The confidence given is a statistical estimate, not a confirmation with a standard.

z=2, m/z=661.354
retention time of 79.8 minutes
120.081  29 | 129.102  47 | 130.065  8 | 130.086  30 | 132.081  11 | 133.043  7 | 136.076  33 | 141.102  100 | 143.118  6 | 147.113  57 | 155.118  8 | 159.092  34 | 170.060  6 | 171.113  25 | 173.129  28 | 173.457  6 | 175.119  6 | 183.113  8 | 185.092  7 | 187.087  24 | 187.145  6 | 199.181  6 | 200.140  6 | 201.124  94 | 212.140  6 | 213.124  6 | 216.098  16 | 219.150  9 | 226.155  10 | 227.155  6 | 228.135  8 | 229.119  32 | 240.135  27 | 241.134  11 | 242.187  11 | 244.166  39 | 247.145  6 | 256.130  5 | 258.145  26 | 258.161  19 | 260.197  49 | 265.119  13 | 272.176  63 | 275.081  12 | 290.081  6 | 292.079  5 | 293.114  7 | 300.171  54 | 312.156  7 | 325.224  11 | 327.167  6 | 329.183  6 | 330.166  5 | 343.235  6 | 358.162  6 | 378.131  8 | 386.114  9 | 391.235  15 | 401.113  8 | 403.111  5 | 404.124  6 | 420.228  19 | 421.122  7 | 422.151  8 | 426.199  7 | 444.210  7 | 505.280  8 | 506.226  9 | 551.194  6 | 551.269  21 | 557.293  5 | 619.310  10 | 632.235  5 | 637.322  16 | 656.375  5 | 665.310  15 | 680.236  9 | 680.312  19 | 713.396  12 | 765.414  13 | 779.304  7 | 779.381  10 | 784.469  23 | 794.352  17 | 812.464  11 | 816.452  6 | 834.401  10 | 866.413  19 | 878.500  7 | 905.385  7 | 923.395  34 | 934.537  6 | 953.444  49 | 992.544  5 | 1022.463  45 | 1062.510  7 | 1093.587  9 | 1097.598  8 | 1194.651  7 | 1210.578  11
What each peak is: y1 at 147.11 | y2 at 260.20 | y5 at 637.32 | y6 at 765.41 | y7 at 878.50 | y8 at 992.54 | y9 at 1093.59 | b2 at 229.12 | b3 at 330.17 | b4 at 444.21 | b5 at 557.29 | b9 at 1062.51 | y1-H2O at 129.10 | y1-NH3 at 130.09 | y2-H2O at 242.19 | y5-H2O at 619.31 | b3-H2O at 312.16 | b4-H2O at 426.20 | a2 at 201.12 | internal ITN at 329.18 | internal FDD at 378.13 | internal KFDD at 506.23 | F immonium at 120.08
Interpretation: DITNLKFDDIK
How sure: 0.50
Other possibilities: DITNIKFDDIK, 0.50
The I/L forms fit the peaks equally well.
Precursor neutral mass: 1320.693 Da
Probably mixed in: IWVEEC[+57.0215]NFPK (2+, m/z 661.32): y2 at 244.17 | b2 at 300.17 | y3 at 391.24 | y4 at 505.28 | y5 at 665.31 | y6 at 794.35 | y7 at 923.40 | y8 at 1022.46

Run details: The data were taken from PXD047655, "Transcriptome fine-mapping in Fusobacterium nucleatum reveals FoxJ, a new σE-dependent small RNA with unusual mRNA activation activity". The specimen is from Fusobacterium nucleatum subsp. nucleatum ATCC 23726. Conditions of this sample: strain: ATCC 23726; material: cells; genome: NZ_CP028109.1. Digest: trypsin. Peptides were fragmented with HCD and the spectra were recorded on Orbitrap Fusion.